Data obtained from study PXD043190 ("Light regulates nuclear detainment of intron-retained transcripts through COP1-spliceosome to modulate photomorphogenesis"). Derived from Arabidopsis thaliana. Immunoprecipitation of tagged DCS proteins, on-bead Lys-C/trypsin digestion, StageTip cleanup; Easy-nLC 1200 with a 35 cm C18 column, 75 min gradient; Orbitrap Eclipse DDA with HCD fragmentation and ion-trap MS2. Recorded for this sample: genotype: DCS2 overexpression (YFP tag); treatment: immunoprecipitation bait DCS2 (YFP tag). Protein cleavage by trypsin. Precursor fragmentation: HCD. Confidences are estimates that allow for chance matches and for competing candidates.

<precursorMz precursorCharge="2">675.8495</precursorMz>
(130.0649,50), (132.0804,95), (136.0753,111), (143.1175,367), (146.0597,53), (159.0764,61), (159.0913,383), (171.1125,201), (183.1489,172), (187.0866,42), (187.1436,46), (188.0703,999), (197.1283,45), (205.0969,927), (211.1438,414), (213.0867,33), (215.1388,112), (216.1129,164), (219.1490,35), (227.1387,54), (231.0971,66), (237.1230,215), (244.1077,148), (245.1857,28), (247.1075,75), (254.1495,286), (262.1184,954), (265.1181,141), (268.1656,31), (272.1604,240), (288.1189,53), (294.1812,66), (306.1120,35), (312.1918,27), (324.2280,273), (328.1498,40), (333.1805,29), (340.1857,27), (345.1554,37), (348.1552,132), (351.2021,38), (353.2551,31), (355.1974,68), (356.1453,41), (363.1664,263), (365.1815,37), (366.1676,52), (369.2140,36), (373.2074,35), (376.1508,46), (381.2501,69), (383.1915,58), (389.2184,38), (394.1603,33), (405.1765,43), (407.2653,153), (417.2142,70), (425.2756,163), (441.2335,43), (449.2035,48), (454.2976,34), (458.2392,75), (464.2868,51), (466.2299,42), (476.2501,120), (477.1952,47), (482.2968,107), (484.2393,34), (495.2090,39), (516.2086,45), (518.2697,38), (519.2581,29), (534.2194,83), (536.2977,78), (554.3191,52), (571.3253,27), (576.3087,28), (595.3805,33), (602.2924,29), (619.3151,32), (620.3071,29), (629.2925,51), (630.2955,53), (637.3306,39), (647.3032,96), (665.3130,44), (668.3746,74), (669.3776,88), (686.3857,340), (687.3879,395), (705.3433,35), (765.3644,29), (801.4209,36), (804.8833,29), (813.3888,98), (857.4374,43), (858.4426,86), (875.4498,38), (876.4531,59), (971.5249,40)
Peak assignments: y1+ at 205.10, y2+ at 262.12, y3+ at 363.17, y4+ at 476.25, y6+ at 686.39, b2+ at 171.11, b3+ at 272.16, b6+ at 665.31, b8+ at 875.45, y1-H2O+ at 187.09, y2-H2O+ at 244.11, y3-H2O+ at 345.16, y4-H2O+ at 458.24, y5-H2O+ at 571.33, y6-H2O+ at 668.37, b3-H2O+ at 254.15, b4-H2O+ at 417.21, b6-H2O+ at 647.30, b8-H2O+ at 857.44, a2+ at 143.12, TG internal at 159.08, PL-CO internal at 183.15, IT-CO internal at 187.14, IT-H2O internal at 197.13, PL internal at 211.14, TE-H2O internal at 213.09, IT internal at 215.14, TE internal at 231.10, TY-CO internal at 237.12, TY-H2O internal at 247.11, TY internal at 265.12, PLL internal at 324.23, TEP internal at 328.15, EPL internal at 340.19, TYT-H2O internal at 348.16, TYT internal at 366.17, YTE-H2O internal at 376.15, YTE internal at 394.16, PLLT internal at 425.28, TEPL internal at 441.23, PLLTG internal at 482.30, TYTE internal at 495.21, imm Y at 136.08, imm W at 159.09
Putative peptide: GITYTEPLLTGW
Conf.: firm
Formula: C64H95N13O19
Theoretical neutral mass: 1349.6867 Da
Bond coverage: 7 of 11
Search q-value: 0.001
From protein: DEAD-box ATP-dependent RNA helicase 35 (RH35, Q9LU46)
Residues: 100-111
Neutral mass: 1349.684 Da
Termini: one end was not made by the enzyme